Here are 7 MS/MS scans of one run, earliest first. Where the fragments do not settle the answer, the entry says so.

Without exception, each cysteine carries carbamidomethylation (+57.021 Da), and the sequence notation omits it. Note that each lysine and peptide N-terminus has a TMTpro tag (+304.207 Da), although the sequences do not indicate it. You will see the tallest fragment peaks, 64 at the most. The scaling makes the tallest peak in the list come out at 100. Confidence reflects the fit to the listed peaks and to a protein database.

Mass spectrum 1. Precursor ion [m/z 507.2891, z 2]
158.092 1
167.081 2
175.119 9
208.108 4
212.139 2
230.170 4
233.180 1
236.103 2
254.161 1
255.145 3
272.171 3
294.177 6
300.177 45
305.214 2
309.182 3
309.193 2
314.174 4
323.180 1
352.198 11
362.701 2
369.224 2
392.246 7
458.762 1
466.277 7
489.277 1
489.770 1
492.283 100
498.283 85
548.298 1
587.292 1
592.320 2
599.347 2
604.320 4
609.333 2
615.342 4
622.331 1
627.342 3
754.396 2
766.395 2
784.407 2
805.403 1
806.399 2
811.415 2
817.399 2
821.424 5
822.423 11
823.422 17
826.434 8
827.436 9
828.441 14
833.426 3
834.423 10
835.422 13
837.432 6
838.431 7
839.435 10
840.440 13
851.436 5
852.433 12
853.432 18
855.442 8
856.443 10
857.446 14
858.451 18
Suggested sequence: SSS[Dehydrated]PPPR, outside chance, 35%; else SS[Dehydrated]SPPPR, outside chance, 35%
The fragments leave the site open.
Measured neutral mass: 1012.564 Da
Identified fragments under the best match:
158.092 1 y1-NH3+
167.081 2 none
175.119 9 y1+
208.108 4 none
212.139 2 none
230.170 4 none
233.180 1 none
236.103 2 none
254.161 1 y2-H2O+
255.145 3 y2-NH3+
272.171 3 y2+
294.177 6 none
300.177 45 none
305.214 2 intact tag
309.182 3 none
309.193 2 none
314.174 4 none
323.180 1 none
352.198 11 y3-NH3+
362.701 2 none
369.224 2 y3+
392.246 7 b1+
458.762 1 none
466.277 7 y4+
489.277 1 none
489.770 1 none
492.283 100 none
498.283 85 p-H2O++
548.298 1 b3+
587.292 1 none
592.320 2 none
599.347 2 none
604.320 4 y6-H2O+
609.333 2 none
615.342 4 none
622.331 1 y6+
627.342 3 b4-H2O+
754.396 2 none
766.395 2 none
784.407 2 none
805.403 1 none
806.399 2 none
811.415 2 none
817.399 2 none
821.424 5 none
822.423 11 none
823.422 17 none
826.434 8 none
827.436 9 none
828.441 14 none
833.426 3 none
834.423 10 none
835.422 13 none
837.432 6 none
838.431 7 none
839.435 10 none
840.440 13 none
851.436 5 none
852.433 12 none
853.432 18 none
855.442 8 none
856.443 10 none
857.446 14 none
858.451 18 none

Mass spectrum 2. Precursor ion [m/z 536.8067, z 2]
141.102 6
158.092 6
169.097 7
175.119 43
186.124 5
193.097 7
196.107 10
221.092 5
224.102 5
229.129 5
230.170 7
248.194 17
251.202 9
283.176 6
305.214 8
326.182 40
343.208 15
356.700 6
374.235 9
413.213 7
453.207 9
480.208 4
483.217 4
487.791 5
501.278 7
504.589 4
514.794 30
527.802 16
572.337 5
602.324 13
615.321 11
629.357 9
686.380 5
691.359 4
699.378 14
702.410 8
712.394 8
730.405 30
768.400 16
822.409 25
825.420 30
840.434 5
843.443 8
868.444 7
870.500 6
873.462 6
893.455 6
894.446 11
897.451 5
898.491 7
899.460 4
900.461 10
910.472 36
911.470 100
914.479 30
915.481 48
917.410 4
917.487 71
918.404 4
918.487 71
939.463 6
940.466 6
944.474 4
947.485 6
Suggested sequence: S[Dehydrated]PTGTPAR, probable, 90%
Theoretical neutral mass: 1071.5997 Da | Explained intensity: 26% | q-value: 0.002 | Measured neutral mass: 1071.599 Da
Identified fragments:
141.102 6 none
158.092 6 y1-NH3+
169.097 7 none
175.119 43 y1+
186.124 5 none
193.097 7 none
196.107 10 none
221.092 5 none
224.102 5 none
229.129 5 y2-NH3+
230.170 7 none
248.194 17 none
251.202 9 none
283.176 6 none
305.214 8 intact tag
326.182 40 y3-NH3+
343.208 15 y3+
356.700 6 none
374.235 9 b1+
413.213 7 none
453.207 9 none
480.208 4 none
483.217 4 none
487.791 5 none
501.278 7 y5+
504.589 4 none
514.794 30 none
527.802 16 p-H2O++
572.337 5 b3+
602.324 13 y6+
615.321 11 none
629.357 9 b4+
686.380 5 none
691.359 4 none
699.378 14 y7+
702.410 8 a5+
712.394 8 b5-H2O+
730.405 30 b5+
768.400 16 none
822.409 25 none
825.420 30 none
840.434 5 none
843.443 8 none
868.444 7 none
870.500 6 a7+
873.462 6 none
893.455 6 none
894.446 11 none
897.451 5 none
898.491 7 b7+
899.460 4 none
900.461 10 none
910.472 36 none
911.470 100 none
914.479 30 none
915.481 48 none
917.410 4 none
917.487 71 none
918.404 4 none
918.487 71 none
939.463 6 none
940.466 6 none
944.474 4 none
947.485 6 none

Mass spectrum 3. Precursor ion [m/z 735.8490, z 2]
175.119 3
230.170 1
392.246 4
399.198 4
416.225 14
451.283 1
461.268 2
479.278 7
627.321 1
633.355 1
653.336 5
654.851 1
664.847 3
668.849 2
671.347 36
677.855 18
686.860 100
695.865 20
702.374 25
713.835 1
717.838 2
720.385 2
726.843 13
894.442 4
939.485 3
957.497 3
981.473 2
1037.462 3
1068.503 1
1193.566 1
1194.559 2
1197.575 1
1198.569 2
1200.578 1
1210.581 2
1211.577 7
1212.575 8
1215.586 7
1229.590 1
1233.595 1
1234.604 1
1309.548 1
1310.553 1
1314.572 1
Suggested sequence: SSPGS[Phospho]PGTPGSR, probable, 90%; else SSPGSPGT[Phospho]PGSR, outside chance, 10%
The fragments leave the site open.
Theoretical neutral mass: 1469.6836 Da | Explained intensity: 71% | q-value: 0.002 | Measured neutral mass: 1469.683 Da
Identified fragments under the best match:
175.119 3 y1+
230.170 1 none
392.246 4 b1+
399.198 4 y4-NH3+
416.225 14 y4+
451.283 1 a2+
461.268 2 b2-H2O+
479.278 7 b2+
627.321 1 none
633.355 1 b4+
653.336 5 y7-H2O+
654.851 1 none
664.847 3 none
668.849 2 none
671.347 36 y7+
677.855 18 none
686.860 100 p-H3PO4++
695.865 20 none
702.374 25 b5-H3PO4+
713.835 1 none
717.838 2 none
720.385 2 none
726.843 13 p-H2O++
894.442 4 y10-H3PO4+
939.485 3 none
957.497 3 b8-H3PO4+
981.473 2 y11-H3PO4+
1037.462 3 b8-H2O+
1068.503 1 none
1193.566 1 none
1194.559 2 none
1197.575 1 none
1198.569 2 none
1200.578 1 none
1210.581 2 none
1211.577 7 none
1212.575 8 none
1215.586 7 none
1229.590 1 none
1233.595 1 none
1234.604 1 none
1309.548 1 none
1310.553 1 none
1314.572 1 none

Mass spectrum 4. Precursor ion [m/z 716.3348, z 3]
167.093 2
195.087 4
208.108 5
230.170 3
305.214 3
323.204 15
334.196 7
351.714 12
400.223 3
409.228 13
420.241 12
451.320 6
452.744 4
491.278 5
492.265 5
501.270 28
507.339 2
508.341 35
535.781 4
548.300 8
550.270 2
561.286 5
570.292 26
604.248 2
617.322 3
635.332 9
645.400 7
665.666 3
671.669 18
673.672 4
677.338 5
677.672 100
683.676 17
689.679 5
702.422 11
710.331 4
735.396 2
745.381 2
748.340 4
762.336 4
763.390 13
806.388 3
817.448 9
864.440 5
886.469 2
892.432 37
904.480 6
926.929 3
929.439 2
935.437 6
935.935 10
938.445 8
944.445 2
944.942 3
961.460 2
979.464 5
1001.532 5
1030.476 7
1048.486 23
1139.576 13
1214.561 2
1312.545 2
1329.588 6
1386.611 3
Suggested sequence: DAGSQESSPS[Phospho]N[Deamidated]GHGK, probable, 90%
Theoretical neutral mass: 2145.9825 Da | Explained intensity: 48% | Measured neutral mass: 2145.983 Da
Identified fragments:
167.093 2 int. GH-CO
195.087 4 int. GH
208.108 5 none
230.170 3 none
305.214 3 intact tag
323.204 15 y3++
334.196 7 none
351.714 12 y4++
400.223 3 none
409.228 13 y5++
420.241 12 b1+
451.320 6 y1+
452.744 4 none
491.278 5 b2+
492.265 5 y7-H3PO4++
501.270 28 none
507.339 2 none
508.341 35 y2+
535.781 4 y8-H3PO4++
548.300 8 b3+
550.270 2 none
561.286 5 none
570.292 26 none
604.248 2 none
617.322 3 b4-H2O+
635.332 9 b4+
645.400 7 y3+
665.666 3 none
671.669 18 none
673.672 4 none
677.338 5 none
677.672 100 none
683.676 17 p-H3PO4+++
689.679 5 none
702.422 11 y4+
710.331 4 p-H2O+++
735.396 2 a5+
745.381 2 b5-H2O+
748.340 4 none
762.336 4 none
763.390 13 b5+
806.388 3 none
817.448 9 y5+
864.440 5 a6+
886.469 2 y6-H3PO4+
892.432 37 b6+
904.480 6 none
926.929 3 none
929.439 2 none
935.437 6 none
935.935 10 none
938.445 8 none
944.445 2 none
944.942 3 none
961.460 2 b7-H2O+
979.464 5 b7+
1001.532 5 none
1030.476 7 none
1048.486 23 b8-H2O+
1139.576 13 none
1214.561 2 none
1312.545 2 b10-H2O+
1329.588 6 none
1386.611 3 none

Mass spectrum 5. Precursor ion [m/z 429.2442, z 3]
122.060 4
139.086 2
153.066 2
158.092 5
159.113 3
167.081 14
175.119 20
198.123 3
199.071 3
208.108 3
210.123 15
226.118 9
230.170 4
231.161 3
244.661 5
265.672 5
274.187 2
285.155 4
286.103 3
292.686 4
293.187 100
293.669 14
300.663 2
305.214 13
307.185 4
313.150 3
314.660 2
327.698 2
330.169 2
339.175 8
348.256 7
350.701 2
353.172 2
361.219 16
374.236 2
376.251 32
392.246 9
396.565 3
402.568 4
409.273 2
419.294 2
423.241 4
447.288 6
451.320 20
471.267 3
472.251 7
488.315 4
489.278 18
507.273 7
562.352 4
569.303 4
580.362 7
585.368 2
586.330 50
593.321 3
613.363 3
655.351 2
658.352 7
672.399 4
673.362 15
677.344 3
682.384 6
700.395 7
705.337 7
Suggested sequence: AAS[Dehydrated]PSPQSVR, probable, 85%
Theoretical neutral mass: 1284.7111 Da | Explained intensity: 52% | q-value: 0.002 | Measured neutral mass: 1284.711 Da
Identified fragments:
122.060 4 none
139.086 2 int. S[Dehydrated]P-CO
153.066 2 none
158.092 5 y1-NH3+
159.113 3 none
167.081 14 int. S[Dehydrated]P
175.119 20 y1+
198.123 3 int. PQ-CO
199.071 3 none
208.108 3 none
210.123 15 none
226.118 9 int. PQ
230.170 4 none
231.161 3 none
244.661 5 none
265.672 5 none
274.187 2 y2+
285.155 4 y5-NH3++
286.103 3 none
292.686 4 none
293.187 100 none
293.669 14 y5++
300.663 2 none
305.214 13 intact tag
307.185 4 none
313.150 3 int. SPQ
314.660 2 none
327.698 2 none
330.169 2 none
339.175 8 none
348.256 7 a1+
350.701 2 none
353.172 2 none
361.219 16 y3+
374.236 2 none
376.251 32 b1+
392.246 9 none
396.565 3 none
402.568 4 none
409.273 2 none
419.294 2 a2+
423.241 4 p-H2O+++
447.288 6 b2+
451.320 20 none
471.267 3 y4-H2O+
472.251 7 y4-NH3+
488.315 4 a3+
489.278 18 y4+
507.273 7 none
562.352 4 none
569.303 4 y5-NH3+
580.362 7 none
585.368 2 a4+
586.330 50 y5+
593.321 3 none
613.363 3 b4+
655.351 2 y6-H2O+
658.352 7 none
672.399 4 a5+
673.362 15 y6+
677.344 3 none
682.384 6 b5-H2O+
700.395 7 b5+
705.337 7 none

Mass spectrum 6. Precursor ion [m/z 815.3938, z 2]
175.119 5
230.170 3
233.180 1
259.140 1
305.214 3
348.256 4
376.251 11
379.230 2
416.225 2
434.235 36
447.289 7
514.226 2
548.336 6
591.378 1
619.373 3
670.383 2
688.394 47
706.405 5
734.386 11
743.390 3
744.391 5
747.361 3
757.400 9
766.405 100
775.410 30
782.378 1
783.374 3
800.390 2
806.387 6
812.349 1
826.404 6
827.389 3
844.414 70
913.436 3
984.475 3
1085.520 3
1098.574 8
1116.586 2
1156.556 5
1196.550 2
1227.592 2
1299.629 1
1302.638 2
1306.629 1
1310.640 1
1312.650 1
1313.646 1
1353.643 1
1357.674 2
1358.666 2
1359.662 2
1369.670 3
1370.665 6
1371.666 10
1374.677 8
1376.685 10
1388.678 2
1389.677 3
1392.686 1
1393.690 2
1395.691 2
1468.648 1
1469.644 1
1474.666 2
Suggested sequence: AATAS[Phospho]PPTDGTTR, secure, 99%
Theoretical neutral mass: 1628.7732 Da | Explained intensity: 70% | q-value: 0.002 | Measured neutral mass: 1628.773 Da
Identified fragments:
175.119 5 y1+
230.170 3 none
233.180 1 none
259.140 1 y2-NH3+
305.214 3 intact tag
348.256 4 a1+
376.251 11 b1+
379.230 2 none
416.225 2 y4-H2O+
434.235 36 y4+
447.289 7 b2+
514.226 2 none
548.336 6 b3+
591.378 1 a4+
619.373 3 b4+
670.383 2 none
688.394 47 b5-H3PO4+
706.405 5 none
734.386 11 none
743.390 3 none
744.391 5 none
747.361 3 y7+
757.400 9 none
766.405 100 p-H3PO4++
775.410 30 none
782.378 1 none
783.374 3 none
800.390 2 none
806.387 6 p-H2O++
812.349 1 none
826.404 6 y8-H2O+
827.389 3 y8-NH3+
844.414 70 y8+
913.436 3 y9-H3PO4+
984.475 3 y10-H3PO4+
1085.520 3 y11-H3PO4+
1098.574 8 b9-H3PO4+
1116.586 2 none
1156.556 5 y12-H3PO4+
1196.550 2 b9+
1227.592 2 none
1299.629 1 none
1302.638 2 none
1306.629 1 none
1310.640 1 none
1312.650 1 none
1313.646 1 none
1353.643 1 none
1357.674 2 none
1358.666 2 none
1359.662 2 none
1369.670 3 none
1370.665 6 none
1371.666 10 none
1374.677 8 none
1376.685 10 none
1388.678 2 none
1389.677 3 none
1392.686 1 none
1393.690 2 none
1395.691 2 none
1468.648 1 none
1469.644 1 none
1474.666 2 none

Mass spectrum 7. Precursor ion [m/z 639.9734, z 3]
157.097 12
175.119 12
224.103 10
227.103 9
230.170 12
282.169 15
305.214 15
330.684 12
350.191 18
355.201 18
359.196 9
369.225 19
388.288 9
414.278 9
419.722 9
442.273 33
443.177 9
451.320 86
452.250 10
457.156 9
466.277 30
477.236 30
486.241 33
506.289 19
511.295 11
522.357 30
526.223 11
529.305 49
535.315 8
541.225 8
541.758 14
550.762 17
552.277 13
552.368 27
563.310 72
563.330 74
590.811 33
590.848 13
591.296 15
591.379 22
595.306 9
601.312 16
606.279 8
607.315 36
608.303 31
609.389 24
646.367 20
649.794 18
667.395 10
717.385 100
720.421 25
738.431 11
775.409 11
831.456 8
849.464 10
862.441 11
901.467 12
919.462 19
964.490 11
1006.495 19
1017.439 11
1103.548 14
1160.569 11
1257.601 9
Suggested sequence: SGGGPGPSGSET[Phospho]PPPPR, secure, 98%
Theoretical neutral mass: 1916.8954 Da | Explained intensity: 42% | Measured neutral mass: 1916.898 Da
Identified fragments:
157.097 12 none
175.119 12 y1+
224.103 10 none
227.103 9 none
230.170 12 none
282.169 15 y5++
305.214 15 intact tag
330.684 12 none
350.191 18 none
355.201 18 none
359.196 9 none
369.225 19 y3+
388.288 9 none
414.278 9 none
419.722 9 none
442.273 33 none
443.177 9 none
451.320 86 none
452.250 10 none
457.156 9 none
466.277 30 y4+
477.236 30 none
486.241 33 none
506.289 19 b3+
511.295 11 none
522.357 30 none
526.223 11 none
529.305 49 none
535.315 8 a4+
541.225 8 none
541.758 14 none
550.762 17 none
552.277 13 y11-H3PO4++
552.368 27 none
563.310 72 b4+
563.330 74 y5+
590.811 33 none
590.848 13 none
591.296 15 none
591.379 22 none
595.306 9 none
601.312 16 none
606.279 8 none
607.315 36 p-H3PO4+++
608.303 31 none
609.389 24 none
646.367 20 y6-H3PO4+
649.794 18 none
667.395 10 none
717.385 100 b6+
720.421 25 none
738.431 11 none
775.409 11 y7-H3PO4+
831.456 8 none
849.464 10 none
862.441 11 y8-H3PO4+
901.467 12 b8+
919.462 19 y9-H3PO4+
964.490 11 none
1006.495 19 y10-H3PO4+
1017.439 11 y9+
1103.548 14 y11-H3PO4+
1160.569 11 y12-H3PO4+
1257.601 9 b12-H3PO4+

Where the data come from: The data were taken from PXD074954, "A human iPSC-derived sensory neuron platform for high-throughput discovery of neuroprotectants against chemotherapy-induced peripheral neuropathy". The biological material was derived from Homo sapiens. Experimental condition: run type: fraction series; extract: Fe-NTA phosphopeptide enrichment; fraction: 19. The proteins were cleaved with trypsin. The fragmentation method was HCD, and the measurements were made on Orbitrap Ascend.